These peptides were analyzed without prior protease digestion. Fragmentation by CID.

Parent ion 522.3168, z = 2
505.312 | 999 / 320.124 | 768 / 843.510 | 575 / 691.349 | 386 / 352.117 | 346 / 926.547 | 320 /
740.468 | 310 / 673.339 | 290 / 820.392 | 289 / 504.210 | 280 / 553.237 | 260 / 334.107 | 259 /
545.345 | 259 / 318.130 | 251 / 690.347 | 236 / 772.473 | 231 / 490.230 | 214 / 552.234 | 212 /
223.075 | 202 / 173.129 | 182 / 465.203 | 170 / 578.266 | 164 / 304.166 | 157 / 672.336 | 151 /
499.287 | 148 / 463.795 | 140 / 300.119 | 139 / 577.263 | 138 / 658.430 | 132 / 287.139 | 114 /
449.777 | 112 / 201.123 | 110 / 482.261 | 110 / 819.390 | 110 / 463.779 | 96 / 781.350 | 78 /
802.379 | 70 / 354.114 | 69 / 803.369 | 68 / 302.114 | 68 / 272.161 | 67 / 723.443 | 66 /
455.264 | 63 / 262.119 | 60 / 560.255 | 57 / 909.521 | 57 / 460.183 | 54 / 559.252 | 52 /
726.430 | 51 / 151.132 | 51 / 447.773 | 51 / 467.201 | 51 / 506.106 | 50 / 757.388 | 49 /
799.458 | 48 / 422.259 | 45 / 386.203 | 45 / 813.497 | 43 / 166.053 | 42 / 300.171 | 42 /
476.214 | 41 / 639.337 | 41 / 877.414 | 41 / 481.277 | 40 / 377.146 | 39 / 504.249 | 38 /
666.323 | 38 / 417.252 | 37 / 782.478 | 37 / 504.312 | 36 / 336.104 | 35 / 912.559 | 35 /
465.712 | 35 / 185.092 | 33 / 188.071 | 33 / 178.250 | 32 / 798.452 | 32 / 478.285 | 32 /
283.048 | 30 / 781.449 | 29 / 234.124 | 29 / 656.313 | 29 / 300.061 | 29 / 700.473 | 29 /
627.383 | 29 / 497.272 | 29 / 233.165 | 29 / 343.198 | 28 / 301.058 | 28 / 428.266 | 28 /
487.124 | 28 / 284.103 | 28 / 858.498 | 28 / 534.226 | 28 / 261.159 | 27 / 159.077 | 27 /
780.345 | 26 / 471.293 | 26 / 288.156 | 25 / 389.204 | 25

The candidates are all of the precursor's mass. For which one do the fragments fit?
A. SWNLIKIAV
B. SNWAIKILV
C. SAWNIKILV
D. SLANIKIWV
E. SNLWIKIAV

SLANIKIWV, option D.

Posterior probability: 99%
Fragment assignments: a2 = 173.129, b2 = 201.123, b3 = 272.161, y2 = 304.166, b4 = 386.203, y3 = 417.252, y7²⁺ = 422.259, int KIW = 428.266, b8-NH3²⁺ = 455.264, b8²⁺ = 463.779, a5 = 471.293, b5-H2O = 481.277, b5-NH3 = 482.261, b5 = 499.287, y4 = 545.345, b6 = 627.383, y5 = 658.430, b7-NH3 = 723.443, b7 = 740.468, y6 = 772.473, y7 = 843.510, b8-NH3 = 909.521, b8 = 926.547
Probable co-eluting peptide: NFDLSIEGM[Oxidation], 2+, precursor 521.23. Ions: y1 = 166.053, y2 = 223.075, b2 = 262.119, y3 = 352.117, b3 = 377.146, y4 = 465.203, b4 = 490.230, y5 = 552.234, b5 = 577.263, b6 = 690.347, y7 = 780.345, b7 = 819.390